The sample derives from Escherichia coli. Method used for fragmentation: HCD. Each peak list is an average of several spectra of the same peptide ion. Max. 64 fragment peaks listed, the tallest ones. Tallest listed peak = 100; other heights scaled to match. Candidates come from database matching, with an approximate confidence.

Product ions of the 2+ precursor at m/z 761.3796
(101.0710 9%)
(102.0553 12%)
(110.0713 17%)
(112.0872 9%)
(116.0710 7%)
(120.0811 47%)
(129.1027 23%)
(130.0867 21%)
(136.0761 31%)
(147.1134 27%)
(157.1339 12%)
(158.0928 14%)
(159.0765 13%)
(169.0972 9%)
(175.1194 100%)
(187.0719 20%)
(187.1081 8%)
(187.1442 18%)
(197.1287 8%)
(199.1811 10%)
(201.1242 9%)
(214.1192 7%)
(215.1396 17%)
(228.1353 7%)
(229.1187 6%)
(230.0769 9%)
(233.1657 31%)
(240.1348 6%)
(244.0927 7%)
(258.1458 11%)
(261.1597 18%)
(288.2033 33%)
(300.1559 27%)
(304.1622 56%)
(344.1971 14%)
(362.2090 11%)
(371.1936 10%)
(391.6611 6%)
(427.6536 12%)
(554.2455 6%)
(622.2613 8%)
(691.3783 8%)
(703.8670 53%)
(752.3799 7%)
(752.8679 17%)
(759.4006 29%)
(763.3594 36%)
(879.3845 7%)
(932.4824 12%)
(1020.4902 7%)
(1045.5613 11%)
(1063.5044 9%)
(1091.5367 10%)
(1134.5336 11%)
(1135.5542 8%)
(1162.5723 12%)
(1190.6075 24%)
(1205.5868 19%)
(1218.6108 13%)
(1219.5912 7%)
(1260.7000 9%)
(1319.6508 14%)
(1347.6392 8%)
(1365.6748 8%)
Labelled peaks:
y1 +R	175.12
y2 +E	304.16
y6	759.40
y13^2+	703.87
b2 +DA	187.07
b3 +I	300.16
b4 +A	371.19
b8	763.36
b12	1218.61
b13 +E	1347.64
y1-17	158.09
y7-17	879.38
y9-17	1063.50
y10-17	1134.53
y11-17	1205.59
a2	159.08
a12	1190.61
a13	1319.65
parent-18^2+	752.38
parent-17^2+	752.87
int AAA	214.12
int LN	228.14
int NE	244.09
imm(E)	102.06
imm(R-17)	112.09
y10-17 iso1	1135.55
Proposed sequence: DAIAAAIDVLNEER with a sodium ion in place of a proton (+21.982 Da); the site is not settled
Conf.: near certain, 99%
Other contenders: none close
Species: Escherichia coli